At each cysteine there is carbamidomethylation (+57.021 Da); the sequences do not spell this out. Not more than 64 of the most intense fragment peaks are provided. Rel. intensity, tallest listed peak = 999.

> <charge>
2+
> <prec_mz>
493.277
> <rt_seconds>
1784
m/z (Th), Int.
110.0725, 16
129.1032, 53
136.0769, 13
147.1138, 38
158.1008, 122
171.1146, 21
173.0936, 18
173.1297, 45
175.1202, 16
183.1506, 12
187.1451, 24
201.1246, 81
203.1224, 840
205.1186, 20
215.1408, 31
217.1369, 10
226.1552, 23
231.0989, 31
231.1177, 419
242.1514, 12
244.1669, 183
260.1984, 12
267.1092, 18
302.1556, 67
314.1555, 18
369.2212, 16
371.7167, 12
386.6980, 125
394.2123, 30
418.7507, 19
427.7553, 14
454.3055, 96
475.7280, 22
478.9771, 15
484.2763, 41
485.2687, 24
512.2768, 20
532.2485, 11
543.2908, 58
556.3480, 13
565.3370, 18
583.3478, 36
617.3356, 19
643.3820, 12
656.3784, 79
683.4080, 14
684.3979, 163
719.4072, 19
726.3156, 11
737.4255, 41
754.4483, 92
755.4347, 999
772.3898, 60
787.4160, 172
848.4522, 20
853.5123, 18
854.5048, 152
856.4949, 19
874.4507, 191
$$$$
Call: MVATQ(+0.98)PIPK [near certain, 99%]
PTMs: deamidation on Q5
Intensity explained: 68%
Protein match: N-lysine methyltransferase SETD6 (SETD6, Q8TBK2)
Residues: 269-277
Organism: Homo sapiens
Observed mass: 984.539 Da
Fragment annotation:
mz,ion
755.4347,y(7)
203.1224,a(2)
231.1177,b(2)
244.1669,y(2)
684.3979,y(6)
854.5048,y(8)
454.3055,y(4)
302.1556,b(3)
129.1032,y(1)-H2O
737.4255,y(7)-H2O
484.2763,precursor-H2O^2
147.1138,y(1)
583.3478,y(5)
231.0989,internal-TQ(+0.98)
226.1552,y(2)-H2O
171.1146,internal-VA
418.7507,y(8)-H2O^2
173.0936,internal-AT
427.7553,y(8)^2
532.2485,b(5)

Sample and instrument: The biological source of the sample is Homo sapiens. Digested with trypsin. Fragmentation used: HCD.